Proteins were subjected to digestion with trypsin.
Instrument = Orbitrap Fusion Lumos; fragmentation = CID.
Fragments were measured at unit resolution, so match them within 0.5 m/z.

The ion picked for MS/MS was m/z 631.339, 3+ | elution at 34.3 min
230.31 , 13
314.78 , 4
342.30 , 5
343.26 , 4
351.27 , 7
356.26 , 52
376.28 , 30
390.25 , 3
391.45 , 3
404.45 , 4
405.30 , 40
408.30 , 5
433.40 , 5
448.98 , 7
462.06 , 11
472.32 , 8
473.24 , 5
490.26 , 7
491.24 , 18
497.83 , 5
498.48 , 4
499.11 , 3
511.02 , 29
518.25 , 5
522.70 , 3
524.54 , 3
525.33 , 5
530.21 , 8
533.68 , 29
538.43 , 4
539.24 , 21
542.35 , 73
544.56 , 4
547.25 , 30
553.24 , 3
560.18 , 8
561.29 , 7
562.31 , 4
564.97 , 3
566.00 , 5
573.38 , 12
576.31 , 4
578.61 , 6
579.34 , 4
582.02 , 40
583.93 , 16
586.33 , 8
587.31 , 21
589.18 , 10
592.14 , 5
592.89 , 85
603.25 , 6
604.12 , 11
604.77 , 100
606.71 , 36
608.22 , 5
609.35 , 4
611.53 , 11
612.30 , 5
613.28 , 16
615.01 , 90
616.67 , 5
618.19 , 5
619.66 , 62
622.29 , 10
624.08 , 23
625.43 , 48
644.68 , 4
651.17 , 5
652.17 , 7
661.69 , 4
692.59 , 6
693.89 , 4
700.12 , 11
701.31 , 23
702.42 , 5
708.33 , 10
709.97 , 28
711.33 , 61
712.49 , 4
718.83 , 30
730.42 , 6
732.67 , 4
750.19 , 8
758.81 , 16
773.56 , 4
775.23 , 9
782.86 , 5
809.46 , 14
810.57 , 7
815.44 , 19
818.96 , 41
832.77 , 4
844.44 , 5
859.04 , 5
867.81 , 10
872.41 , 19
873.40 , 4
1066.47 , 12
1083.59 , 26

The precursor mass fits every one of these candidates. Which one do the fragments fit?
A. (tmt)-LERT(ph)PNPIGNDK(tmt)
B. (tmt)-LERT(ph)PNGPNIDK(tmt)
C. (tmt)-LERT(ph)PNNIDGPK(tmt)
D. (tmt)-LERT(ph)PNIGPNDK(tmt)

B, which is (tmt)-LERT(ph)PNGPNIDK(tmt). b and y ions with a match: 16 for A, 22 for B, 17 for C and 18 for D.

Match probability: 99%
Assigned peaks: 356.26 b4-H3PO4++; 376.28 y1+; 462.06 b6-H3PO4++; 472.32 b2+; 490.26 b7-H3PO4++; 491.24 y2+; 511.02 b6++; 539.24 b7++ or b8-H3PO4++; 542.35 y8++; 583.93 y9-H3PO4++; 586.33 y3-H2O+; 625.43 precursor-H2O+++; 701.31 b10++ or y4-NH3+; 709.97 b11-H3PO4++; 711.33 y10++ or b4-H3PO4+; 758.81 b11++; 775.23 y11++; 809.46 b4+; 810.57 b4+ isotope; 815.44 y5+; 872.41 y6+; 873.40 y6+ isotope; 1083.59 y8+